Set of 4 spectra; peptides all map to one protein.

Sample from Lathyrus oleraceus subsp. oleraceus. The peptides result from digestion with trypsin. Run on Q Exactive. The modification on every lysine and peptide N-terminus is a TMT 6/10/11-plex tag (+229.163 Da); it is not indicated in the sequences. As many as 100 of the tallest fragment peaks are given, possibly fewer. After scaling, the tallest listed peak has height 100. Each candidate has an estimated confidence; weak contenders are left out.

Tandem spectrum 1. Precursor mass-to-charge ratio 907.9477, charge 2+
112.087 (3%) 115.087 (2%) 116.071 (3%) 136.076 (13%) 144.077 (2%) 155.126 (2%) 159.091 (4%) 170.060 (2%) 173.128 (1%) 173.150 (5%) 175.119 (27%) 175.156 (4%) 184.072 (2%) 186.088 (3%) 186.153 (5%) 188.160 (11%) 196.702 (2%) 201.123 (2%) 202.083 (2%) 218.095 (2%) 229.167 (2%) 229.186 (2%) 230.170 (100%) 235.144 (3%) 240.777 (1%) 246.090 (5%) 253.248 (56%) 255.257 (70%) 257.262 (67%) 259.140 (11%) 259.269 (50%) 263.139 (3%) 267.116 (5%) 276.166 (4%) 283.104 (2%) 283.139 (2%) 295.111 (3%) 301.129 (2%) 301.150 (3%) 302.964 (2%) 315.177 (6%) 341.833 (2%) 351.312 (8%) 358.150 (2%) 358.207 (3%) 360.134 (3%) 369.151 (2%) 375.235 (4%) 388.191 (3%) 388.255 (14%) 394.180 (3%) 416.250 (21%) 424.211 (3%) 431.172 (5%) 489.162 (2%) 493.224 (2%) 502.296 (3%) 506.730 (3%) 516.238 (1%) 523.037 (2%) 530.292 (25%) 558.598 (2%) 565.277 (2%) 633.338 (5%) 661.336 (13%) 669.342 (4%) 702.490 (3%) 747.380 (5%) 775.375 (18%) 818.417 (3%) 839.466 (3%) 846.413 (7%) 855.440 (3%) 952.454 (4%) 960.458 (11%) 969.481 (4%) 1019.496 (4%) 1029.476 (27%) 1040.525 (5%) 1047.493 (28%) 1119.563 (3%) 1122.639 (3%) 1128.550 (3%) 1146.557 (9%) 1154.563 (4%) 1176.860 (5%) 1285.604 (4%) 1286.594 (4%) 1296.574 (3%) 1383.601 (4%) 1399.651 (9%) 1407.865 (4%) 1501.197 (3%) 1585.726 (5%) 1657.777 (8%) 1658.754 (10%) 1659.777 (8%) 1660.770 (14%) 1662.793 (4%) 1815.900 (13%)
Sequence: WNMNANSVMYVTR
Est. probability: 0.99
Fragment assignments: [(175.12, "y1 +R"), (276.17, "y2 +T"), (375.24, "y3 +V"), (669.34, "y5 +MY"), (855.44, "y7 +SV"), (969.48, "y8 +N"), (1040.53, "y9 +A"), (1154.56, "y10 +N"), (1285.60, "y11 +M"), (1399.65, "y12 +N"), (416.25, "b1 +W"), (530.29, "b2 +N"), (661.34, "b3 +M"), (775.38, "b4 +N"), (846.41, "b5 +A"), (960.46, "b6 +N"), (1047.49, "b7 +S"), (1146.56, "b8 +V"), (259.14, "y2-NH3"), (358.21, "y3-NH3"), (952.45, "y8-NH3"), (1029.48, "b7-H2O"), (1128.55, "b8-H2O"), (388.26, "a1"), (502.30, "a2"), (633.34, "a3"), (747.38, "a4"), (818.42, "a5"), (1019.50, "a7"), (283.14, "int NSV-H2O"), (301.15, "int NSV"), (360.13, "int NMN"), (394.18, "int VMY"), (431.17, "int NMNA"), (112.09, "imm. R-NH3"), (136.08, "imm. Y"), (159.09, "imm. W"), (230.17, "whole tag")]

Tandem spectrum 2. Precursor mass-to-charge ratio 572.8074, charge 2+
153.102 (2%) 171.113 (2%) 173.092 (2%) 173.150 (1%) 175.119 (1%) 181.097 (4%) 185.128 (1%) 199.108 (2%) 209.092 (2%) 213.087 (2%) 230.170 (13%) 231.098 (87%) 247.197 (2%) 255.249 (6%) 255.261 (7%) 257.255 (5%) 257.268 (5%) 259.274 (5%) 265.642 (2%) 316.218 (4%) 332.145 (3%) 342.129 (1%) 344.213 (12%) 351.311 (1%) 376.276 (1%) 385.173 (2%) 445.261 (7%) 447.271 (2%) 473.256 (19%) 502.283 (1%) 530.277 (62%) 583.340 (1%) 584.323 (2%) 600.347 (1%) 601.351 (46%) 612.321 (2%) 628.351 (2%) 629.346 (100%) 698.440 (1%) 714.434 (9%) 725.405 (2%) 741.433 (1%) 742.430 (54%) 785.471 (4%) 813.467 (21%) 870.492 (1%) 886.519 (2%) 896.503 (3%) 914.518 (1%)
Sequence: NEGVLATPD
Est. probability: 0.99
Fragment assignments: [(231.10, "y2 +PD"), (332.15, "y3 +T"), (344.21, "b1 +N"), (473.26, "b2 +E"), (530.28, "b3 +G"), (629.35, "b4 +V"), (742.43, "b5 +L"), (813.47, "b6 +A"), (914.52, "b7 +T"), (213.09, "y2-H2O"), (385.17, "y4-H2O"), (612.32, "b4-NH3"), (725.41, "b5-NH3"), (896.50, "b7-H2O"), (316.22, "a1"), (445.26, "a2"), (502.28, "a3"), (601.35, "a4"), (714.43, "a5"), (785.47, "a6"), (886.52, "a7"), (171.11, "int TP-CO"), (173.09, "int AT"), (181.10, "int TP-H2O"), (185.13, "int LA"), (199.11, "int TP"), (230.17, "whole tag")]

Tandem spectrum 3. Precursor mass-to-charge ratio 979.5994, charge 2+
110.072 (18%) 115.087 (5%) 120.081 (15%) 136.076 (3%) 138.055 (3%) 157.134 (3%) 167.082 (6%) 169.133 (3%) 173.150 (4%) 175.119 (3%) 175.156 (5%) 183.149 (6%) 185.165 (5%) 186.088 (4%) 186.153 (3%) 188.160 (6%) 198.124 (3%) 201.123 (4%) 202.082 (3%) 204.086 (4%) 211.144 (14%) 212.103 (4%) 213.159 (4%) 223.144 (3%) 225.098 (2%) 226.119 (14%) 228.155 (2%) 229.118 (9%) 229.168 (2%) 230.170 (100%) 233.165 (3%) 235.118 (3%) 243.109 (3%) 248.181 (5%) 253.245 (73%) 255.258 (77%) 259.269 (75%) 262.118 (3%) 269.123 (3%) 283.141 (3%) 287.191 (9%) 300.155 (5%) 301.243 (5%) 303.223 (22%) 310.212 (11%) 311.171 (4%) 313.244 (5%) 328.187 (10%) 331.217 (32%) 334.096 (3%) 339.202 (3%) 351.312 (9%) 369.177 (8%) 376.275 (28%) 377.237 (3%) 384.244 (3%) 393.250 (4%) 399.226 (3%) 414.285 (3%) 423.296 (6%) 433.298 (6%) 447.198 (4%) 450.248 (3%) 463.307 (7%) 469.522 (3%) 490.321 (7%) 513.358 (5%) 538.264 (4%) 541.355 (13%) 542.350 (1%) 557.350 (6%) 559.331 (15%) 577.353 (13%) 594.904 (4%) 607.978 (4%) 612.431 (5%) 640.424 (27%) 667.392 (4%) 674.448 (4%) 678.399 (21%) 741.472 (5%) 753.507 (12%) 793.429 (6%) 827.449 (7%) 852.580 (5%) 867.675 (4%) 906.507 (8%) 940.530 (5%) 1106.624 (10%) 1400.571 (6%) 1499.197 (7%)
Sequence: TPLVIVSLLDTSNK
Est. probability: 0.99
Fragment assignments: [(376.28, "y1 +K"), (490.32, "y2 +N"), (577.35, "y3 +S"), (678.40, "y4 +T"), (793.43, "y5 +D"), (906.51, "y6 +L"), (1106.62, "y8 +SL"), (331.22, "b1 +T"), (541.36, "b3 +PL"), (640.42, "b4 +V"), (753.51, "b5 +I"), (852.58, "b6 +V"), (303.22, "a1"), (513.36, "a3"), (612.43, "a4"), (310.21, "int PLV"), (423.30, "int PLVI"), (230.17, "whole tag")]

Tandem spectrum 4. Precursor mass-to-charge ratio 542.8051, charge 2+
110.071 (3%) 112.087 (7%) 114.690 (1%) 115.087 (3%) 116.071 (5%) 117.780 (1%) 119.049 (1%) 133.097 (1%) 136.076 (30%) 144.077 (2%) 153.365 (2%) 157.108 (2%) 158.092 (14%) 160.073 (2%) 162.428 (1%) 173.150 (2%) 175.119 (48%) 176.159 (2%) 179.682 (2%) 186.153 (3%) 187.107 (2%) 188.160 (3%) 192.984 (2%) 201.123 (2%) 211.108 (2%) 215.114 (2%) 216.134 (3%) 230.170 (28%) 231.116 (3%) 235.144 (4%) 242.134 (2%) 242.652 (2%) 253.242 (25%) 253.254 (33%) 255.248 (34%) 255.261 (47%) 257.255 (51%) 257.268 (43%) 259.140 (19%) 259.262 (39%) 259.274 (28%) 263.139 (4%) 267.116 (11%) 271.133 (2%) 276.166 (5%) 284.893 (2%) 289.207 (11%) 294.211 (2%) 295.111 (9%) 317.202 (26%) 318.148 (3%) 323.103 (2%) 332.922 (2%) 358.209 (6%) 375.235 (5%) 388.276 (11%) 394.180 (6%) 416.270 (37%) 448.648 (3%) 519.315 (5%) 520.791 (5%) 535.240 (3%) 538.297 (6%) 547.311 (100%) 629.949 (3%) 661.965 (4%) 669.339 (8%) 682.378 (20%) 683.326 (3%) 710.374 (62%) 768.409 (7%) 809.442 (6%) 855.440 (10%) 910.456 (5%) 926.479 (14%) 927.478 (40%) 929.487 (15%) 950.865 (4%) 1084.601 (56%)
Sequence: SVMYVTR
Est. probability: 0.99
Fragment assignments: [(175.12, "y1 +R"), (276.17, "y2 +T"), (375.24, "y3 +V"), (538.30, "y4 +Y"), (669.34, "y5 +M"), (768.41, "y6 +V"), (317.20, "b1 +S"), (416.27, "b2 +V"), (547.31, "b3 +M"), (710.37, "b4 +Y"), (809.44, "b5 +V"), (157.11, "y1-H2O"), (158.09, "y1-NH3"), (259.14, "y2-NH3"), (358.21, "y3-NH3"), (289.21, "a1"), (388.28, "a2"), (519.32, "a3"), (682.38, "a4"), (1084.60, "p"), (394.18, "int VMY"), (112.09, "imm. R-NH3"), (136.08, "imm. Y"), (230.17, "whole tag")]

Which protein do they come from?
Cupin type-1 domain-containing protein (KIW84_032049, A0A9D4XTC5, Pisum sativum).

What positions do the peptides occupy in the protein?
TPLVIVSLLDTSNK (163-176), WNMNANSVMYVTR (442-454), SVMYVTR (448-454), NEGVLATPD (547-555).

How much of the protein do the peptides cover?
Out of 566 residues, 36; that is 6%.